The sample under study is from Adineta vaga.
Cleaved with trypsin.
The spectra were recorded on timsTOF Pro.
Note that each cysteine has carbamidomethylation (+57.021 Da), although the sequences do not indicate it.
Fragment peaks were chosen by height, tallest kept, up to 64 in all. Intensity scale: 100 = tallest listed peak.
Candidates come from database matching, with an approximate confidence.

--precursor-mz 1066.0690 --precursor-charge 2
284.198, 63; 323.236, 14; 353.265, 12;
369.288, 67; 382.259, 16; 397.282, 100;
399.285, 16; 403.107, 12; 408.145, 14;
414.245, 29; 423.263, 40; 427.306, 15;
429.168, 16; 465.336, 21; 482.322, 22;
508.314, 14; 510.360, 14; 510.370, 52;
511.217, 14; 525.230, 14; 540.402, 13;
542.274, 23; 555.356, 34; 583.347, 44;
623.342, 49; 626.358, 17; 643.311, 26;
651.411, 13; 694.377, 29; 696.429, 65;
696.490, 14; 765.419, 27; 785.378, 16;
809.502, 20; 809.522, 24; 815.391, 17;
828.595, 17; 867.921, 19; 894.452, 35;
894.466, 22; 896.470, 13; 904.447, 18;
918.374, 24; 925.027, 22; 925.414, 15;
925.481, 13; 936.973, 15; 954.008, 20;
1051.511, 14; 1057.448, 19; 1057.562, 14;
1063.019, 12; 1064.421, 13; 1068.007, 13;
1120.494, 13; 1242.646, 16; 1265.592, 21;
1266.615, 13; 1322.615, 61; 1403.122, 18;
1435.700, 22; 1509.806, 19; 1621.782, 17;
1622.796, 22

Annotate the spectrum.
b4 397.28, a4 369.29, b7 696.43, b3 284.20, y13 1322.62, b5 510.37, y5 623.34, y3 423.26, y8 894.45, y6 694.38, y7 765.42, b8 809.52, y14 1435.70, y16 iso1 1622.80, y12 1265.59, y17++ 867.92, y16 1621.78, p-NH3++ 1057.56

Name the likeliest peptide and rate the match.
GIILIGEIGGNAEEAAAEYLK (99%)

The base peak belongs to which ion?
The ion b4 gives the peak at m/z 397.282; it corresponds to the first 4 residues (GIIL), charge 1+.